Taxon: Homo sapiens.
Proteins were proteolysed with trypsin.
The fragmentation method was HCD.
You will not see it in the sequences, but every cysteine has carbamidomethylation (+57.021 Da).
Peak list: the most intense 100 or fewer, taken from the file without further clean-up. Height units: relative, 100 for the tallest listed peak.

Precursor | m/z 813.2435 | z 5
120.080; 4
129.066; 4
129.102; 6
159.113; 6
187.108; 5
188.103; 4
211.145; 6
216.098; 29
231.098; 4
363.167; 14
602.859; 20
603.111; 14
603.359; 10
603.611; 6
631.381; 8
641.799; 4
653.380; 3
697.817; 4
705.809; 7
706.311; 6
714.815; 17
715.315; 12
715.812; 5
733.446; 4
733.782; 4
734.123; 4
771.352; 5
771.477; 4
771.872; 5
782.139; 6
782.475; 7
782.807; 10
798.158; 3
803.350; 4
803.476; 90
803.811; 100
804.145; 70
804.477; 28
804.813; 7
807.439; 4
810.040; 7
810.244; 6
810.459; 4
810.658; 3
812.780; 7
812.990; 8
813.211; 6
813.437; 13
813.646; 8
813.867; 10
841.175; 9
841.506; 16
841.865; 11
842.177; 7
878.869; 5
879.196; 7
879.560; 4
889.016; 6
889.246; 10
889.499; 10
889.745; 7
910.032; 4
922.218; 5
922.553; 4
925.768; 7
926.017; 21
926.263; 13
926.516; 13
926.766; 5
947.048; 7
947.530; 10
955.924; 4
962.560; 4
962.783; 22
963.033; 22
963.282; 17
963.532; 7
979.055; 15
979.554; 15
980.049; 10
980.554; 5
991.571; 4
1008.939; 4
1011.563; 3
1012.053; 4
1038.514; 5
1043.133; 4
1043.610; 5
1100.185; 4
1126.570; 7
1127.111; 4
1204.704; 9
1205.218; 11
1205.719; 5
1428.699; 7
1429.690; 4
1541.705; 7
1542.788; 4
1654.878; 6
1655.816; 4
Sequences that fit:
1. TNFFGTRDVCTELLPLIKPQGRVVNVSSIM[Oxidation]SVRALK	90%
Modified residues: oxidation on M30 | Formula: C179H301N51O52S2 | Matched intensity: 49% | Neutral mass: 4061.181 Da
Assignments: 120.080 is Imm-F, 129.102 is y1-H2O, 188.103 is a2, 216.098 is b2, 363.167 is b3, 705.809 is b12-H2O 2+, 706.311 is b12-H2O 2+ isotope, 714.815 is b12 2+, 715.315 is b12 2+ isotope, 715.812 is b12 2+ 2nd isotope, 771.352 is b13 2+, 803.476 is y22 3+, 803.811 is y22 3+ isotope, 804.145 is y22 3+ 2nd isotope, 804.477 is y22 3+ 3rd isotope, 841.175 is y23 3+, 841.506 is y23 3+ isotope, 878.869 is y24 3+, 879.196 is y24 3+ isotope, 979.055 is y18 2+, 979.554 is y18 2+ isotope, 980.049 is y18 2+ 2nd isotope, 980.554 is y18 2+ 3rd isotope, 1038.514 is b9, 1204.704 is y22 2+, 1541.705 is b13